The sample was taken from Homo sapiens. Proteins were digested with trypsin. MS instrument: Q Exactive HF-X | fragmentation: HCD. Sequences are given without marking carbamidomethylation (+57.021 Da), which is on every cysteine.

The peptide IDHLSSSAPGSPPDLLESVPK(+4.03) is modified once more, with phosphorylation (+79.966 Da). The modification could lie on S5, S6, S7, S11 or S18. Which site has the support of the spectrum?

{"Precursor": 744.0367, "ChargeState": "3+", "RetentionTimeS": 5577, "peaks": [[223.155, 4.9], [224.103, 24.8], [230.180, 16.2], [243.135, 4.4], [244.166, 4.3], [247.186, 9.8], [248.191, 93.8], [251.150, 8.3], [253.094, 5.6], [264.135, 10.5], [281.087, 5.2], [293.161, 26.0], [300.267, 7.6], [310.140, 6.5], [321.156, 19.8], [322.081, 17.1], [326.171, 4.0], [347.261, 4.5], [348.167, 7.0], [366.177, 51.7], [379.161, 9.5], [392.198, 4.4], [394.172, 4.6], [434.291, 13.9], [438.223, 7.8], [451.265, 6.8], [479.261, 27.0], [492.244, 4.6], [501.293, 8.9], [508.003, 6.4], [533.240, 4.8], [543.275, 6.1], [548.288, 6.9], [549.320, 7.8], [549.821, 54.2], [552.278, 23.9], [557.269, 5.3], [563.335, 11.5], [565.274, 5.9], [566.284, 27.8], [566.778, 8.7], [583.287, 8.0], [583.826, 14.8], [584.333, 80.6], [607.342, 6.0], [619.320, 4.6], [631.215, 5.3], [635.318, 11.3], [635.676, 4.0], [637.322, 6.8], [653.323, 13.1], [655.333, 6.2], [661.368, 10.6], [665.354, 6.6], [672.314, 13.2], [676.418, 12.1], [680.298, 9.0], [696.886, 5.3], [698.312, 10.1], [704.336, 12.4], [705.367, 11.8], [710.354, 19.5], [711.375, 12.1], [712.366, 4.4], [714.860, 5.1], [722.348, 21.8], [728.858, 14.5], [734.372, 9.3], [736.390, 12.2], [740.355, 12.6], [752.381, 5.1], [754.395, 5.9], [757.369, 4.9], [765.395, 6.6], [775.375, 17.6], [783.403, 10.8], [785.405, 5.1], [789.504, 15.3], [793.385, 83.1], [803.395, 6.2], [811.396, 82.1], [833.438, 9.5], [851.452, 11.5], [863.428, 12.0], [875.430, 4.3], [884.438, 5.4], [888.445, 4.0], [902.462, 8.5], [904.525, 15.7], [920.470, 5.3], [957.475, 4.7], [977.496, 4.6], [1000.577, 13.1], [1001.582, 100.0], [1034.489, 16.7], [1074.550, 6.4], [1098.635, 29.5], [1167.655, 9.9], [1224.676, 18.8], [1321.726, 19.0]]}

Checked against y13 2+ at 710.354, b7 at 740.355 and b8 at 811.396: S11 fits, no fit for S7. The observation of b6 at 653.323, y13 2+ at 710.354 and b8 at 811.396 is consistent with S11 and inconsistent with S6. The ion evidence from b6 at 653.323, y13 2+ at 710.354 and b8 at 811.396 matches a modified S11 and not a modification on S5. Localized to S11: IDHLSSSAPGS(+79.97)PPDLLESVPK(+4.03).

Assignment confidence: confident, 99%
What each peak is: y9 1001.582 | y2 248.191 | b8-H2O 793.385 | b8 811.396 | y11-H3PO4 2+ 584.333 | y10 2+ 549.821 | b3 366.177 | y10 1098.635 | b4 479.261 | b7-H2O 722.348 | y13 2+ 710.354 | y13-H3PO4 1321.726 | y12-H3PO4 1224.676 | PGS(+79.97) internal 322.081 | b11-H3PO4 1034.489 | y2-H2O 230.180 | y8 904.525 | y7 789.504 | b15-H3PO4 2+ 728.858 | y4 434.291 | b14-H3PO4 2+ 672.314 | b6 653.323 | b7 740.355 | parent-H3PO4 3+ 711.375 | y6 676.418 | y5 563.335 | b6-H2O 635.318 | a8 783.403 | y13-H3PO4 2+ 661.368 | y11-H3PO4 1167.655 | y9 2+ 501.293 | HL internal 251.150 | b3-H2O 348.167 | b5-H2O 548.288 | a4 451.265 | PPDLLE internal 665.354 | PPD internal 310.140 | PDLLES internal 655.333 | DH internal 253.094 | y14-H3PO4 2+ 696.886 | PGS(+79.97)PPD internal 631.215 | b16-H3PO4 2+ 785.405 | HL-CO internal 223.155 | y3 347.261 | LE internal 243.135 | a7 712.366 | PDL internal 326.171